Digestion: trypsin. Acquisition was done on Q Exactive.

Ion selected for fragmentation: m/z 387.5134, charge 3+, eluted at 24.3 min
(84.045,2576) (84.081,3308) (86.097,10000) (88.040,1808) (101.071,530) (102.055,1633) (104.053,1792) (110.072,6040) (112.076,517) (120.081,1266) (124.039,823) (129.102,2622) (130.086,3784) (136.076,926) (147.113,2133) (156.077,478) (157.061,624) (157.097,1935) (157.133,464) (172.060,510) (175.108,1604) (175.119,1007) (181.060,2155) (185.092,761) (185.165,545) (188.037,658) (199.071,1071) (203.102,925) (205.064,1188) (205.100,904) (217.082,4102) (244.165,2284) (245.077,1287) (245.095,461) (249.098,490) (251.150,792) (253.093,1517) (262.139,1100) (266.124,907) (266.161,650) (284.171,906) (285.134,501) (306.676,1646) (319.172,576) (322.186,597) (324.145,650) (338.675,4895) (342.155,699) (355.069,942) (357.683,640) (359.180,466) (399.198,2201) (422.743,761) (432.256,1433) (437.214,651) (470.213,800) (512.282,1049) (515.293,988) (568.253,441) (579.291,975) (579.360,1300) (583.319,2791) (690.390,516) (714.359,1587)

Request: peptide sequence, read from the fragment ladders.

The precursor at m/z 387.5134, charge 3+, has a neutral mass of 1159.518 Da.

The y series goes from the C-terminus, and its starting value is water plus a proton (19.018):
y1 147.113: +128.095 = K
y2 262.139: +115.026 = D
y3 399.198: +137.059 = H
y4 512.282: +113.084 = L/I
y5 583.319: +71.037 = A
y6 714.359: +131.040 = M
MH+ minus the last y ion: 446.17 = an unresolved gap

So far the sequence reads [gap 446.17]MALHDK, with masses in place of the unread parts. L is written for L/I.

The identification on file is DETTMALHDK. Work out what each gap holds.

The gap of 446.17 is DETT, calculated 446.165.
Its calculated mass is 1159.518 Da, and the precursor gives 1159.518.

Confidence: 99%
What each peak is: 84.045 immonium E-H2O | 84.081 immonium K-NH3 | 86.097 immonium L/I | 88.040 a1 | 102.055 immonium E | 104.053 immonium M | 110.072 immonium H | 129.102 y1-H2O | 130.086 y1-NH3 | 147.113 y1 | 175.108 TT-CO internal | 185.092 TT-H2O internal | 203.102 TT internal | 217.082 a2 | 245.077 b2 | 251.150 LH internal | 253.093 HD internal | 262.139 y2 | 322.186 ALH internal | 357.683 y6++ | 399.198 y3 | 437.214 ALHD internal | 512.282 y4 | 583.319 y5 | 714.359 y6